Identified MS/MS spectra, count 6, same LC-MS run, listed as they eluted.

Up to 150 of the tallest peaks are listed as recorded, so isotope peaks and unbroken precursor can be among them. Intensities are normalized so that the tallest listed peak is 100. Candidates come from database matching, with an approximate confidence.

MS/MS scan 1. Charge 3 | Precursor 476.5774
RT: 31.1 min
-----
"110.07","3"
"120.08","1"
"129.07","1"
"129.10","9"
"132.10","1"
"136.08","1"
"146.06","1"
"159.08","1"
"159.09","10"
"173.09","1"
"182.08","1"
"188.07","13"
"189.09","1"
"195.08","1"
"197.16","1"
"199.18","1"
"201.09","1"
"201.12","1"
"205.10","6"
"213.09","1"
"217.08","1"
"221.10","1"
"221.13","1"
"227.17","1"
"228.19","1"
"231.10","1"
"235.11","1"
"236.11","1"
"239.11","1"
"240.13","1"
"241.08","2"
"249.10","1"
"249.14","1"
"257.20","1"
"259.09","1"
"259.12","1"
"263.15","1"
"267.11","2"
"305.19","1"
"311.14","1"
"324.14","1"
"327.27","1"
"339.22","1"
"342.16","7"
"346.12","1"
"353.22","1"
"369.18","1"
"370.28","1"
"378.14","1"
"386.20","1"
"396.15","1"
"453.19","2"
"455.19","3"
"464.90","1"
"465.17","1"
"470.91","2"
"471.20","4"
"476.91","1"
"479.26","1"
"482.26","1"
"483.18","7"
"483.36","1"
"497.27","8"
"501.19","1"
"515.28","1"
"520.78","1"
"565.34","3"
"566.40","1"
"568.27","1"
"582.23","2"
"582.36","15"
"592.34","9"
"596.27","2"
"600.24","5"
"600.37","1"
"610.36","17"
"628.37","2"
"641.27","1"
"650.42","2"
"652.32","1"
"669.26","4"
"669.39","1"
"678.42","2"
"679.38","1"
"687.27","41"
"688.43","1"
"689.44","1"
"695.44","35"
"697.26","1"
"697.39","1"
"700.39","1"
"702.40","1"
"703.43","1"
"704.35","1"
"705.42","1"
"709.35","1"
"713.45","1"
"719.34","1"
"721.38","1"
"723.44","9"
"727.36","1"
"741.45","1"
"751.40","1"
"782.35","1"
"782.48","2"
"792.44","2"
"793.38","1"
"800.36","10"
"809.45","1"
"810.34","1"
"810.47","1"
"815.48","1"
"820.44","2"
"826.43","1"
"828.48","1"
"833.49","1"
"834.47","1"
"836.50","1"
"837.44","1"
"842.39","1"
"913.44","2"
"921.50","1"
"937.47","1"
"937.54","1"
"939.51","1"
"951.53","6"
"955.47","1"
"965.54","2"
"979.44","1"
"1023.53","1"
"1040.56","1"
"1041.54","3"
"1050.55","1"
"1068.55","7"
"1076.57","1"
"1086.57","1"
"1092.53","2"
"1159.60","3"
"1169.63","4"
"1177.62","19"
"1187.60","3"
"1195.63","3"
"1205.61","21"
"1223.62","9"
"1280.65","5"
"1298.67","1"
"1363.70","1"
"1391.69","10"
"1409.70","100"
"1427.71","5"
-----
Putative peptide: EEKKIISEEHW
Assignment confidence: confident
Close rivals: none close
Protein's organism: Homo sapiens
Fragment annotation: 110.07 = Imm-H; 159.09 = Imm-W; 189.09 = int. SE-CO; 199.18 = int. II-CO; 201.12 = int. IS; 205.10 = y1; 217.08 = int. SE; 227.17 = int. II; 231.10 = a2; 239.11 = int. EH-CO; 241.08 = b2-H2O; 249.10 = int. EH-H2O; 249.14 = b4-H2O++; 257.20 = int. KK; 259.09 = b2; 267.11 = int. EH; 324.14 = y2-H2O; 342.16 = y2; 346.12 = int. SEE; 369.18 = b3-H2O; 370.28 = int. KKI; 378.14 = int. EEH-H2O; 396.15 = int. EEH; 453.19 = y3-H2O; 471.20 = y3; 479.26 = b8++; 483.18 = int. SEEH; 483.36 = int. KKII; 497.27 = b4-H2O; 515.28 = b4; 582.23 = y4-H2O; 600.24 = y4; 600.37 = a5; 610.36 = b5-H2O; 628.37 = b5; 669.26 = y5-H2O; 687.27 = y5; 713.45 = a6; 723.44 = b6-H2O; 741.45 = b6; 782.35 = y6-H2O; 800.36 = y6; 810.47 = b7-H2O; 828.48 = b7; 913.44 = y7; 939.51 = b8-H2O; 1023.53 = y8-H2O; 1041.54 = y8; 1068.55 = b9-H2O; 1086.57 = b9; 1169.63 = y9; 1195.63 = a10; 1205.61 = b10-H2O; 1223.62 = b10; 1280.65 = y10-H2O; 1298.67 = y10; 1427.71 = p

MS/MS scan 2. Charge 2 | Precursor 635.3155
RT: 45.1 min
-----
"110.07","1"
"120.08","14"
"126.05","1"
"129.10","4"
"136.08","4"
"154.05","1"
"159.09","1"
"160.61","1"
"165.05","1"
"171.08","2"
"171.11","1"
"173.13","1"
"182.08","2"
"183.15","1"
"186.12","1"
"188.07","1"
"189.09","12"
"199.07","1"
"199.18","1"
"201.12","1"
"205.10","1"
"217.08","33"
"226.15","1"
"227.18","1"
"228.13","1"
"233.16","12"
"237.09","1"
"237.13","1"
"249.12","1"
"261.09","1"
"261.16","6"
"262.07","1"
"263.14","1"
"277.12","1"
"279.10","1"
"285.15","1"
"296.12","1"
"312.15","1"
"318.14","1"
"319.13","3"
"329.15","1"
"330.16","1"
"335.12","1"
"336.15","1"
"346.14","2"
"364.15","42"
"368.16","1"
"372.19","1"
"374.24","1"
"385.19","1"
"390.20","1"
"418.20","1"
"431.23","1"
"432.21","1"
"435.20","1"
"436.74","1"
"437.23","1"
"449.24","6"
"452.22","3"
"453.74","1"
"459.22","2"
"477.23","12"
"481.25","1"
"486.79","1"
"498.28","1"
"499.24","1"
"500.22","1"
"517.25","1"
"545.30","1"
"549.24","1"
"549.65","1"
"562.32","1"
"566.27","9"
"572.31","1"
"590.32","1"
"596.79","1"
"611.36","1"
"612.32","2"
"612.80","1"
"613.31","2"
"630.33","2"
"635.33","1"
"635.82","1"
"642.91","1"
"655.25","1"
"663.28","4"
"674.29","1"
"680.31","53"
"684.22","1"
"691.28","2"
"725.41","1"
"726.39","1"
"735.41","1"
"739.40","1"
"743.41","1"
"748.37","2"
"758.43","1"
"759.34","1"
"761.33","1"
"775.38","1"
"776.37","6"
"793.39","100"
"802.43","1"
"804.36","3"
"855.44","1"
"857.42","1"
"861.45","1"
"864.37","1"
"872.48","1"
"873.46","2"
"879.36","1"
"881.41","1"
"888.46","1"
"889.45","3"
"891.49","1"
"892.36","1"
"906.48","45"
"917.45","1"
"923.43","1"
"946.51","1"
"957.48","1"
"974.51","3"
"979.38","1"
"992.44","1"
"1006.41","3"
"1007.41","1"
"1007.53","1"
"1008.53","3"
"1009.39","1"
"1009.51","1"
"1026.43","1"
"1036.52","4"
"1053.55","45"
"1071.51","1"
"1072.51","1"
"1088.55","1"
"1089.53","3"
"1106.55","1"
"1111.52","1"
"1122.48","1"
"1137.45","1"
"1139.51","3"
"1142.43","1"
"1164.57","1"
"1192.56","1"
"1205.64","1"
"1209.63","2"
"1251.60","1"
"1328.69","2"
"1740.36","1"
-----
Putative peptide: SEFIINNRNY
Assignment confidence: confident
Close rivals: none close
Protein's organism: Homo sapiens
Fragment annotation: 120.08 = Imm-F; 136.08 = Imm-Y; 182.08 = y1; 189.09 = a2; 199.07 = b2-H2O; 199.18 = int. II-CO; 217.08 = b2; 227.18 = int. II; 228.13 = int. IN; 233.16 = int. FI-CO; 249.12 = int. EF-CO; 261.16 = int. FI; 277.12 = int. EF; 279.10 = y2-NH3; 296.12 = y2; 336.15 = a3; 346.14 = b3-H2O; 364.15 = b3; 372.19 = int. EFI-H2O; 374.24 = int. FII; 385.19 = int. NNR; 390.20 = int. EFI; 435.20 = y3-NH3; 449.24 = a4; 452.22 = y3; 453.74 = y7++; 459.22 = b4-H2O; 477.23 = b4; 498.28 = int. INNR; 499.24 = int. NNRN; 549.24 = y4-NH3; 562.32 = a5; 566.27 = y4; 572.31 = b5-H2O; 590.32 = b5; 663.28 = y5-NH3; 680.31 = y5; 776.37 = y6-NH3; 793.39 = y6; 889.45 = y7-NH3; 906.48 = y7; 946.51 = a8; 957.48 = b8-NH3; 974.51 = b8; 1036.52 = y8-NH3; 1053.55 = y8; 1088.55 = b9; 1164.57 = y9-H2O

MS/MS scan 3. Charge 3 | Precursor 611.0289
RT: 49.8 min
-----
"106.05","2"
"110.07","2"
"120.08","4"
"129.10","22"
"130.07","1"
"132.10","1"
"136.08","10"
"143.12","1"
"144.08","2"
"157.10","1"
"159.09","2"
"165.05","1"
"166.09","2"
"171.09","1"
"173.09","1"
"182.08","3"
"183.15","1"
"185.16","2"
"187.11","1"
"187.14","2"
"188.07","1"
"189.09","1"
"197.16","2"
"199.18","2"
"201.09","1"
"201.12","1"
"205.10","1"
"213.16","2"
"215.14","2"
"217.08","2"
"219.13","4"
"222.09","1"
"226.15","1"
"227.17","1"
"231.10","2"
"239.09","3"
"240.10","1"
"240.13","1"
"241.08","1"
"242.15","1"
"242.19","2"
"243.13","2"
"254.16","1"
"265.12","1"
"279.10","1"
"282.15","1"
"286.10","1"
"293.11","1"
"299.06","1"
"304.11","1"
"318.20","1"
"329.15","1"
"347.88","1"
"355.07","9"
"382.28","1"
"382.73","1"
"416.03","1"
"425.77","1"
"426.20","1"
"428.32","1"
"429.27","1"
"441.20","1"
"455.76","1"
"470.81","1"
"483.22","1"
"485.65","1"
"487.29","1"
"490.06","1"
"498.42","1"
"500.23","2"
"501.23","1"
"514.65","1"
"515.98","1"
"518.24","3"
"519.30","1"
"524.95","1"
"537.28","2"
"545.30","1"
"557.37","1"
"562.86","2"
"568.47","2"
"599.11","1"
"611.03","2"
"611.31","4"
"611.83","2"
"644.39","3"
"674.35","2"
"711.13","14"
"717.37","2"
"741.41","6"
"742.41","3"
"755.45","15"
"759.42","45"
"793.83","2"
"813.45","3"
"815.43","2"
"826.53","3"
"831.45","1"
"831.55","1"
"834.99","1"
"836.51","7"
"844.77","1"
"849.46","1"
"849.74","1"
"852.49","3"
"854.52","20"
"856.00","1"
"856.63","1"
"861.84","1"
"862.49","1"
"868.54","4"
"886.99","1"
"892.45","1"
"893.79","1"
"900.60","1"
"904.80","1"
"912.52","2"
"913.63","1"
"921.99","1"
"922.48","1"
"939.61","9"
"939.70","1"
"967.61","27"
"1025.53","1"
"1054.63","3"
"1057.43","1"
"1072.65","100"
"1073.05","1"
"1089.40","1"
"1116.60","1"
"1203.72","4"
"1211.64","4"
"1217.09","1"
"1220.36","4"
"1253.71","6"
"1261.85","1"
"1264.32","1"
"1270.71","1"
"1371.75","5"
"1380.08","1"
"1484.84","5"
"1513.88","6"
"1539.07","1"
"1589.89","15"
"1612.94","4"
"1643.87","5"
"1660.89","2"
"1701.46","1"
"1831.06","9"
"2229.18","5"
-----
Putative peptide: KITLTSDPRLPYKVLS
Assignment confidence: probable
Close rivals: none close
Protein's organism: Homo sapiens
Fragment annotation: 106.05 = y1; 136.08 = Imm-Y; 185.16 = int. VL-CO; 189.09 = int. TS; 201.12 = y2-H2O; 213.16 = int. VL; 215.14 = y4-NH3++; 219.13 = y2; 242.19 = b2; 254.16 = int. PR; 286.10 = int. TSD-H2O; 304.11 = int. TSD; 318.20 = y3; 429.27 = y4-NH3; 557.37 = b5; 611.03 = p+++; 741.41 = b7-H2O; 755.45 = int. PRLPYK; 759.42 = b7; 1054.63 = y9-H2O; 1072.65 = y9; 1513.88 = b13; 1589.89 = y14; 1612.94 = b14; 1831.06 = p

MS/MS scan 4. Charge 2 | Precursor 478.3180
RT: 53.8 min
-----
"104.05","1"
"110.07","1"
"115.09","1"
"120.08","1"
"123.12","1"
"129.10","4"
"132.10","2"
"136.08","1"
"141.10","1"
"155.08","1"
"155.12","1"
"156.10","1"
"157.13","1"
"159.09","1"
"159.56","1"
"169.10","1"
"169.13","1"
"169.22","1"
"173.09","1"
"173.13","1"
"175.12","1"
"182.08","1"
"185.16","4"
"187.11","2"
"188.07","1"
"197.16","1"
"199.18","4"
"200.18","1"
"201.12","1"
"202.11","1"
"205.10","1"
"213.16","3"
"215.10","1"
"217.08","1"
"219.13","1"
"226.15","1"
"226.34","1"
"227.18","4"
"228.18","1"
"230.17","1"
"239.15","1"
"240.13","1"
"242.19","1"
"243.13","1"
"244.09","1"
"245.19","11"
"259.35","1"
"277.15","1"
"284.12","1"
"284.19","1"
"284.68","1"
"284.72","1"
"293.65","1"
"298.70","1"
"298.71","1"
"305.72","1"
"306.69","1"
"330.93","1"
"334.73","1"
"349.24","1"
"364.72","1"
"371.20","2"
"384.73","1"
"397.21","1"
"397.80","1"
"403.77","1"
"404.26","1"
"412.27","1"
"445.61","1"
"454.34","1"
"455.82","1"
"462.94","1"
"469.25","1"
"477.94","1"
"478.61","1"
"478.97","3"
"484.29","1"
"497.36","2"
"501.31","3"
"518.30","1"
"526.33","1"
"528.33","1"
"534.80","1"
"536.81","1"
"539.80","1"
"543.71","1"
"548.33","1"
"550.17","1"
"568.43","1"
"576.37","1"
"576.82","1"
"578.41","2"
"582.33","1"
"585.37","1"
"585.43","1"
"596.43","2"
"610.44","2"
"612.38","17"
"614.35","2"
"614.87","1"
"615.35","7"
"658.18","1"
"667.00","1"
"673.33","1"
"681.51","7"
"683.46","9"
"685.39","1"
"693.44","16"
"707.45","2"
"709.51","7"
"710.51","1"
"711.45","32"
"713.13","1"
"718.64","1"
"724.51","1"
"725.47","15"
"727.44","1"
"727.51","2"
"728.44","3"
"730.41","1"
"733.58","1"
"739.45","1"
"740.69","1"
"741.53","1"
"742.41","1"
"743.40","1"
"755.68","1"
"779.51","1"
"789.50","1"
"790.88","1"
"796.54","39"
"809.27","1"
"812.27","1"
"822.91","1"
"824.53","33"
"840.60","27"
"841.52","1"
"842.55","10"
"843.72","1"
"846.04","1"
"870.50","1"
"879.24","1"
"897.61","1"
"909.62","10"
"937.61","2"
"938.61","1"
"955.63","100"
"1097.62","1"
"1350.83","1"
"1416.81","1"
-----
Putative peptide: DVRLKVLL
Assignment confidence: probable
Close rivals: LDRVKVLL (unlikely)
Protein's organism: Homo sapiens
Fragment annotation (best match): 132.10 = y1; 187.11 = a2; 215.10 = b2; 227.18 = y2-H2O; 228.18 = y2-H2O isotope; 245.19 = y2; 306.69 = b5++; 371.20 = b3; 403.77 = b7-H2O++; 404.26 = b7-NH3++; 454.34 = y4-H2O; 484.29 = b4; 497.36 = int. VRLK; 585.43 = y5; 612.38 = b5; 683.46 = a6; 693.44 = b6-H2O; 711.45 = b6; 724.51 = y6-NH3; 741.53 = y6; 796.54 = a7; 824.53 = b7; 840.60 = y7; 955.63 = p

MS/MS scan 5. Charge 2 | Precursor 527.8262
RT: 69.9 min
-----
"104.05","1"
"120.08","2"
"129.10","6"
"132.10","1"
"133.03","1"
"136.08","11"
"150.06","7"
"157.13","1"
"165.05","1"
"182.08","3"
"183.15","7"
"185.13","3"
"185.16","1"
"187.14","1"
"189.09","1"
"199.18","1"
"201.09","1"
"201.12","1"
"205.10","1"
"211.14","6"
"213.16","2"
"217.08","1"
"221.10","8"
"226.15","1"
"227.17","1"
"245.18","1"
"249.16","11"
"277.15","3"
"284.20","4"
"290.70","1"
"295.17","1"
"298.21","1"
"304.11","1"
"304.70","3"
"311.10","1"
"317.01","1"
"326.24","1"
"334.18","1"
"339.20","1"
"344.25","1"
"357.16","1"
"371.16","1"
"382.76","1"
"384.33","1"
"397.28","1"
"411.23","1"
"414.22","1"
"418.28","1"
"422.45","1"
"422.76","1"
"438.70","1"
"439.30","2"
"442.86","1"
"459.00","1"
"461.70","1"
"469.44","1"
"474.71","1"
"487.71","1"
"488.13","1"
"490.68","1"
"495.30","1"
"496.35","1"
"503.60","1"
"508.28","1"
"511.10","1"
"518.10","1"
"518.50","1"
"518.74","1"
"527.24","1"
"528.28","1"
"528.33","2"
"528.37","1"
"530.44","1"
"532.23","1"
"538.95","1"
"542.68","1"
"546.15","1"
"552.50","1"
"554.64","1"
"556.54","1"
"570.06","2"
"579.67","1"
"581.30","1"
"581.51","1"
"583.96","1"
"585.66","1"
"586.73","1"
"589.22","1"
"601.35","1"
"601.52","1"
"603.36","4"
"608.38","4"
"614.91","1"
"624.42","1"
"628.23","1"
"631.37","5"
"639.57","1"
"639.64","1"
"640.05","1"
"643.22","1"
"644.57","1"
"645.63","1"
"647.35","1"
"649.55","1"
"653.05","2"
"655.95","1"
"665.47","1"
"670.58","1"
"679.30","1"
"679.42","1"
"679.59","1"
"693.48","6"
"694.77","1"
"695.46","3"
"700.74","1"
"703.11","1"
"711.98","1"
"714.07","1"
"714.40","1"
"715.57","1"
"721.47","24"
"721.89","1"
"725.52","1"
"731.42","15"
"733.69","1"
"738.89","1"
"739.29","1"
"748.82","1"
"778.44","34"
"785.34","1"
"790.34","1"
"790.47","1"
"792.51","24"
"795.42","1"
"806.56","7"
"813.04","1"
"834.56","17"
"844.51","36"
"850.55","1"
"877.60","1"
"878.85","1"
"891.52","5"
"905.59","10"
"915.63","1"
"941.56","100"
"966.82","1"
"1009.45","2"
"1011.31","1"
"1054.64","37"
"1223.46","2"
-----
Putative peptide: LPLQRILAM
Assignment confidence: confident
Close rivals: none close
Protein's organism: Homo sapiens
Fragment annotation: 104.05 = Imm-M; 150.06 = y1; 157.13 = int. LA-CO; 183.15 = a2; 185.13 = int. LA; 199.18 = int. IL-CO; 211.14 = b2; 221.10 = y2; 227.17 = int. IL; 298.21 = int. ILA; 304.70 = b5++; 334.18 = y3; 339.20 = int. PLQ; 422.76 = y7++; 495.30 = int. PLQR; 603.36 = y5; 608.38 = b5; 693.48 = a6; 714.40 = y6-NH3; 721.47 = b6; 731.42 = y6; 806.56 = a7; 834.56 = b7; 844.51 = y7; 877.60 = a8; 905.59 = b8; 941.56 = y8; 1054.64 = p

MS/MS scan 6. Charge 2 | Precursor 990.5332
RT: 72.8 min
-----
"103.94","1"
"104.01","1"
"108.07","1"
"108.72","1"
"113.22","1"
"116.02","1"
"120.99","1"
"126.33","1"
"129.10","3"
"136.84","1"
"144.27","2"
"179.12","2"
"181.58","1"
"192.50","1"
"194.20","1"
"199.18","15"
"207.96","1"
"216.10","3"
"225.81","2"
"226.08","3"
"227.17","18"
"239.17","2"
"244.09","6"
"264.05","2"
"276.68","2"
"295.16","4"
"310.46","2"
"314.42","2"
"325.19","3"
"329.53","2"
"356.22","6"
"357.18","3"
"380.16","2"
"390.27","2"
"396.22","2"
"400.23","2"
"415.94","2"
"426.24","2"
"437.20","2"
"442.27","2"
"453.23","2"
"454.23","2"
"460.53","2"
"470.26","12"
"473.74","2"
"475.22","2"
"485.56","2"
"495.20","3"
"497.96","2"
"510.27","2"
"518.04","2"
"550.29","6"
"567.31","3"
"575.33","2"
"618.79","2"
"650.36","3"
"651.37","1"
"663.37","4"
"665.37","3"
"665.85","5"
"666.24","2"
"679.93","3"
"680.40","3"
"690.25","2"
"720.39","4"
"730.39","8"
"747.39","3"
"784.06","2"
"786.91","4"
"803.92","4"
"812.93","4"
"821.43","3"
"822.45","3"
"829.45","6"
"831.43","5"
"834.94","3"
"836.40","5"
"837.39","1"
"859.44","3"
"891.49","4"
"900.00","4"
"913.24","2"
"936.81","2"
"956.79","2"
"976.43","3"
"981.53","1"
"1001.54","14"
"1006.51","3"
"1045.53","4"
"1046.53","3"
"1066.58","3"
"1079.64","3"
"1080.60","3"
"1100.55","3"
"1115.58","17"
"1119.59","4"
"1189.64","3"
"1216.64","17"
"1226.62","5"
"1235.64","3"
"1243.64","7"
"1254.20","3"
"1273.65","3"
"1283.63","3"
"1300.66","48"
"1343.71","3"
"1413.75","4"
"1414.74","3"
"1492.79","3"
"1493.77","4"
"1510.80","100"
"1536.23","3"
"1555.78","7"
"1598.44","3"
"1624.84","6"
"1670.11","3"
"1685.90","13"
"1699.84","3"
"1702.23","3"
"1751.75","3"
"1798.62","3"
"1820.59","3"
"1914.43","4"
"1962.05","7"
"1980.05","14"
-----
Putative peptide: LLENPLGQNGLTHQGLLY
Assignment confidence: confident
Close rivals: none close
Protein's organism: Homo sapiens
Fragment annotation: 199.18 = a2; 216.10 = int. EN-CO; 226.08 = int. EN-H2O; 227.17 = b2; 244.09 = int. EN; 295.16 = y2; 325.19 = int. NPL; 356.22 = b3; 357.18 = int. LEN; 396.22 = int. PLGQ; 442.27 = a4; 453.23 = b4-NH3; 454.23 = int. LENP; 470.26 = b4; 510.27 = int. PLGQN; 550.29 = b5-NH3; 567.31 = b5; 663.37 = b6-NH3; 680.40 = b6; 720.39 = b7-NH3; 730.39 = y6; 747.39 = y14-NH3++; 786.91 = b15++; 803.92 = y15-H2O++; 812.93 = y15++; 831.43 = y7; 834.94 = b16-NH3++; 900.00 = b17++; 981.53 = p-H2O++; 1001.54 = y9; 1115.58 = y10; 1226.62 = y11-NH3; 1243.64 = y11; 1283.63 = y12-NH3; 1300.66 = y12; 1413.75 = y13; 1414.74 = y13 isotope; 1492.79 = y14-H2O; 1493.77 = y14-NH3; 1510.80 = y14; 1555.78 = b15-NH3; 1624.84 = y15; 1685.90 = b16; 1980.05 = p

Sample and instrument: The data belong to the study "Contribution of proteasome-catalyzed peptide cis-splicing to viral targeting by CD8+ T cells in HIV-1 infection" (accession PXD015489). Species sampled: Homo sapiens. Sample conditions: strain: C8166; material: T cell line cells; treatment: uninfected; extract: HLA class I-bound peptides (W6/32 immunoprecipitation). Prep note: protease digestion skipped. MS used: Orbitrap Fusion Lumos.